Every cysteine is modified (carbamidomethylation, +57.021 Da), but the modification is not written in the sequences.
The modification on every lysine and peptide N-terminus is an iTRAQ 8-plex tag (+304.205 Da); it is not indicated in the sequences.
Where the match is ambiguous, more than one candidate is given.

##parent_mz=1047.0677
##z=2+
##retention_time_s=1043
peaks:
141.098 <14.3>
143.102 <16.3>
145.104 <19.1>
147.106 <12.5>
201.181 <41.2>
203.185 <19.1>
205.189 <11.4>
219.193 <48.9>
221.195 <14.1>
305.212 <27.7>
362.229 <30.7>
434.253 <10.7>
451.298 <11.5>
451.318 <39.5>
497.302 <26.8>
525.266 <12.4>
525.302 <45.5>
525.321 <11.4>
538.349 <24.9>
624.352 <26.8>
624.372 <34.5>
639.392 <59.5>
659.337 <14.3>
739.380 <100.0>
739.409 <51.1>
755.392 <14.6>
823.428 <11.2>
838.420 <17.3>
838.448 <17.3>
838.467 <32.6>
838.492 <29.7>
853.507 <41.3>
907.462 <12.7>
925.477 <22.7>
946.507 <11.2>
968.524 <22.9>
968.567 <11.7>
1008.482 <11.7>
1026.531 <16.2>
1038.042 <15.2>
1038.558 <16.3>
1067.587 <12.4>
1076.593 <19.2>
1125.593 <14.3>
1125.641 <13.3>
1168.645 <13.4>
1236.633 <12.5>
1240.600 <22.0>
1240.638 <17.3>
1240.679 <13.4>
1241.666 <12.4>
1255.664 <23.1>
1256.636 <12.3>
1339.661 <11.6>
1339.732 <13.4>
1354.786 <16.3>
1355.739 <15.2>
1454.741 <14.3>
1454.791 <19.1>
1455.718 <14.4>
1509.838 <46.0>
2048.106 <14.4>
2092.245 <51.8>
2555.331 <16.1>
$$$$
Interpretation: GYVDVSTVDVDTSK
Est. probability: 99%
Molecular formula: C77[13C]14H149N21[15N]2O32
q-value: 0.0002
Observed mass: 2092.121 Da
Residues whose order the peaks leave open: V10-D11
Peak annotations:
305.212 → cleaved tag
362.229 → b1
451.318 → y1
497.302 → a2
525.302 → b2
538.349 → y2
624.372 → b3
639.392 → y3
739.380 → b4
838.467 → b5
853.507 → y5
925.477 → b6
968.524 → y6
1026.531 → b7
1038.042 → p-H2O²⁺
1038.558 → p-NH3²⁺
1067.587 → y7
1125.593 → b8
1168.645 → y8
1240.638 → b9
1255.664 → y9
1454.741 → b11

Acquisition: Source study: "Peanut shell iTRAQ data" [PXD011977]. Source species: Arachis hypogaea. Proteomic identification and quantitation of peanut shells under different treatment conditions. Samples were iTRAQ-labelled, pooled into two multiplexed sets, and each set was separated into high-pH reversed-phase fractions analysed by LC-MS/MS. Experimental condition: run type: fraction series; material: shell; extract: high-pH reversed-phase peptide fraction; itraq channels: mixed treatment conditions. Protease: trypsin. These spectra were measured on TripleTOF 5600.